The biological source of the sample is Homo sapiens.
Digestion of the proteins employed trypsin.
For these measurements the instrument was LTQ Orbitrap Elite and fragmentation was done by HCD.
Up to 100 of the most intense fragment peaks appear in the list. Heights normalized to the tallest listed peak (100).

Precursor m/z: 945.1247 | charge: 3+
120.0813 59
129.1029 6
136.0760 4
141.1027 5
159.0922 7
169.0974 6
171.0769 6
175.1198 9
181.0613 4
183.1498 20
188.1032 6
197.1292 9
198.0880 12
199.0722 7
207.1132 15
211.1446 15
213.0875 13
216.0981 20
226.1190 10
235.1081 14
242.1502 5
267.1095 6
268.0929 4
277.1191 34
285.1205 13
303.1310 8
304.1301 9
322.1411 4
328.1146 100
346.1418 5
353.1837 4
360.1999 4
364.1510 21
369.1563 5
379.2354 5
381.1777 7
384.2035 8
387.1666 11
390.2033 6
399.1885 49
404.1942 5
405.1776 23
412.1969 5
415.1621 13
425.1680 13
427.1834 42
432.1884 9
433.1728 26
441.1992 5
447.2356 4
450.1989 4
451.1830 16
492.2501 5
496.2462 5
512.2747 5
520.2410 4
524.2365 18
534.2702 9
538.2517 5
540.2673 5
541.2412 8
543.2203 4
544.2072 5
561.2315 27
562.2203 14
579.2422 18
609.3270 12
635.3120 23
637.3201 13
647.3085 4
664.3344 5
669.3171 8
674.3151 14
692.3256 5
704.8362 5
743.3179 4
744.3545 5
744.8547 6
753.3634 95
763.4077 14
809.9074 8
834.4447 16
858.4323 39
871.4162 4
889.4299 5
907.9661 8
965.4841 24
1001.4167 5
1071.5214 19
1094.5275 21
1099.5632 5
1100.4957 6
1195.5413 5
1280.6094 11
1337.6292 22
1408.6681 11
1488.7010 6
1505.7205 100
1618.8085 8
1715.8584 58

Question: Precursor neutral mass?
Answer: With 1.00728 as the proton mass, (m/z − 1.00728) × 3 = 2832.352 Da.

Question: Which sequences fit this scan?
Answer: QSSFEIPDDVPLPAGWEMAKTSSGQR
Conf.: 0.99
Runners-up: -

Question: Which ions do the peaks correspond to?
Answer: 120.0813 = imm. F, 141.1027 = PA-CO internal, 159.0922 = imm. W, 169.0974 = PA internal, 175.1198 = y1, 183.1498 = IP-CO internal, 188.1032 = a2, 197.1292 = VP internal, 198.0880 = b2-H2O, 199.0722 = b2-NH3, 207.1132 = SF-CO internal, 211.1446 = IP internal, 213.0875 = PD internal, 216.0981 = b2, 226.1190 = PAG internal, 235.1081 = SF internal, 277.1191 = FE internal, 285.1205 = b3-H2O, 303.1310 = b3, 304.1301 = SSF-H2O internal, 322.1411 = SSF internal, 328.1146 = PDD internal, 346.1418 = SFE-H2O internal, 360.1999 = y3, 364.1510 = SFE internal, 379.2354 = PLPA internal, 390.2033 = FEI internal, 412.1969 = PAGW internal, 427.1834 = PDDV internal, 432.1884 = b4-H2O, 433.1728 = b4-NH3, 441.1992 = IPDD internal, 447.2356 = y4, 450.1989 = b4, 451.1830 = SSFE internal, 524.2365 = PDDVP internal, 541.2412 = PAGWE internal, 561.2315 = b5-H2O, 562.2203 = b5-NH3, 579.2422 = b5, 635.3120 = y6, 637.3201 = PDDVPL internal, 664.3344 = a6, 669.3171 = y12^2, 674.3151 = b6-H2O, 692.3256 = b6, 704.8362 = y13^2, 744.3545 = y14-H2O^2, 744.8547 = y14-NH3^2, 753.3634 = y14^2, 763.4077 = y7, 809.9074 = y15^2, 834.4447 = y8, 858.4323 = y16^2, 907.9661 = y17^2, 965.4841 = y9, 1001.4167 = b9-H2O, 1071.5214 = y20^2, 1094.5275 = y10, 1100.4957 = b10-H2O, 1280.6094 = y11, 1337.6292 = y12, 1408.6681 = y13, 1488.7010 = y14-NH3, 1505.7205 = y14, 1618.8085 = y15, 1715.8584 = y16

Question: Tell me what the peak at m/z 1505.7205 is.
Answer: It is y14 at m/z 1505.7205: the last 14 residues (PAGWEMAKTSSGQR), charge 1+.

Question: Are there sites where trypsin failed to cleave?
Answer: 1; cleavage was missed after K20.

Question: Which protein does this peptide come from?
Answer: Transcriptional coactivator YAP1 (YAP1, P46937), residues 162 to 187.

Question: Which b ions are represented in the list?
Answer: b2, b3, b4, b5 and b6.